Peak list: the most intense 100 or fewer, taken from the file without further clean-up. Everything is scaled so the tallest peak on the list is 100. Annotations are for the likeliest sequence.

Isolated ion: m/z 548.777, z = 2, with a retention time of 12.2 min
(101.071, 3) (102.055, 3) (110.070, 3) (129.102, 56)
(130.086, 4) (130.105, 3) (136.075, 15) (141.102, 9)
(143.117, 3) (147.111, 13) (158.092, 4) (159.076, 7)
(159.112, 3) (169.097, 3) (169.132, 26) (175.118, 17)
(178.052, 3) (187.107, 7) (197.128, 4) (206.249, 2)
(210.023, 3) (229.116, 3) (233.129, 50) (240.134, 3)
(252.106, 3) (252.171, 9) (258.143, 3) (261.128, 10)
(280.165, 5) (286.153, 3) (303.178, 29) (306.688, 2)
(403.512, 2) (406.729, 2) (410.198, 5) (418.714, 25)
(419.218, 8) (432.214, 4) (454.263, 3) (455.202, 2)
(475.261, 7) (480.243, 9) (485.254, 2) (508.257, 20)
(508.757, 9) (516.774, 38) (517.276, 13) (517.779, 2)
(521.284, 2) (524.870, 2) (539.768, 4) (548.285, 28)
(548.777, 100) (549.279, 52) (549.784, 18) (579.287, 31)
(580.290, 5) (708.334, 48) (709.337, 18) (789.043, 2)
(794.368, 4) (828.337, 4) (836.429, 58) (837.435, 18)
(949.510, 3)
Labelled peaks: 101.071: Imm-Q | 102.055: Imm-E | 158.092: y1-NH3+ | 175.118: y1+ | 197.128: b2-CH4SO+ | 233.129: a2+ | 240.134: int. KE-H2O | 258.143: int. KE | 261.128: b2+ | 286.153: y2-NH3+ | 303.178: y2+ | 410.198: y6-NH3++ | 418.714: y6++ | 419.218: y6++ 13C | 432.214: y3+ | 454.263: b4-CH4SO+ | 475.261: y7++ | 516.774: prec-CH4SO++ | 517.276: prec-CH4SO++ 13C | 517.779: prec-CH4SO++ 13C2 | 539.768: prec-H2O++ | 548.777: prec++ | 549.279: prec++ 13C | 549.784: prec++ 13C2 | 579.287: y4+ | 580.290: y4+ 13C | 708.334: y5+ | 709.337: y5+ 13C | 794.368: b6+ | 836.429: y6+ | 837.435: y6+ 13C | 949.510: y7+
Top candidate: M(ox)LKEFEQR (prob. 0.99)
Modified residues: oxidation on M1
Calculated mass: 1095.5383 Da
Organism: Bacillus subtilis
Precursor neutral mass: 1095.539 Da
Residues the ladder does not order: none

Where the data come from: Material from Bacillus subtilis was analysed. The study compares the proteome of Bacillus subtilis grown in two biofilm modes, pellicle biofilm and swarming, and the bacterial response to cerium oxide and SiO2 nanoparticles at high and low concentrations in each mode. Shotgun proteomics was used to find differences linked to growth mode, such as sporulation, and to nanoparticle exposure, such as iron homeostasis. Experimental condition: strain: NCIB3610. Cleaved with trypsin. The mass spectrometer used for acquisition was Q Exactive.